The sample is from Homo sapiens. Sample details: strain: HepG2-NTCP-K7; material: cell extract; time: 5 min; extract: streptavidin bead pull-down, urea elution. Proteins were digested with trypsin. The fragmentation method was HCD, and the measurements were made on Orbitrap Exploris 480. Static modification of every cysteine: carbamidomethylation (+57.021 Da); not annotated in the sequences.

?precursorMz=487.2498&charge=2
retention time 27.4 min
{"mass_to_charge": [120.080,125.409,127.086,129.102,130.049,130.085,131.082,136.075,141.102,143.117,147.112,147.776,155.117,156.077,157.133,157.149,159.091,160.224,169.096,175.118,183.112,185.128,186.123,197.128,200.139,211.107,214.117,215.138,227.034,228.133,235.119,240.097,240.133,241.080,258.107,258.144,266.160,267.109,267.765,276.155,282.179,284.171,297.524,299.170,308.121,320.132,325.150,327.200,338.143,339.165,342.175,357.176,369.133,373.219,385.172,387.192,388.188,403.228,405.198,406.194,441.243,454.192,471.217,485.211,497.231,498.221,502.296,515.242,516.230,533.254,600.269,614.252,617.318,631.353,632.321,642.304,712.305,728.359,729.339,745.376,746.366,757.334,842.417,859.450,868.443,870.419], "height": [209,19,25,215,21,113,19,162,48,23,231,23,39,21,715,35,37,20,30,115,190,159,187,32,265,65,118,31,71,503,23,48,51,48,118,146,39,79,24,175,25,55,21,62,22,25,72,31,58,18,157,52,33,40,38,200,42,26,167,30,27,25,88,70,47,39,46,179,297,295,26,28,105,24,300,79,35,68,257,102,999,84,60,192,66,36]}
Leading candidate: [Carbamyl]-AINVQEEK
Reliability: likely, 75%
Not ruled out: something else (long shot, 25%)
Peak assignments:
129.102 → y1-18
130.085 → y1-17
147.112 → y1
186.123 → int. NV-28
200.139 → a2
214.117 → int. NV
228.133 → b2
240.097 → int. QE-18
258.107 → int. QE
258.144 → y2-18
276.155 → y2
325.150 → b3-17
327.200 → int. INV
339.165 → int. VQE-18
342.175 → b3
357.176 → int. VQE
405.198 → y3
441.243 → b4
471.217 → int. NVQE
515.242 → y4-18
516.230 → y4-17
533.254 → y4
632.321 → y5
728.359 → y6-18
729.339 → y6-17
746.366 → y6
842.417 → y7-17
859.450 → y7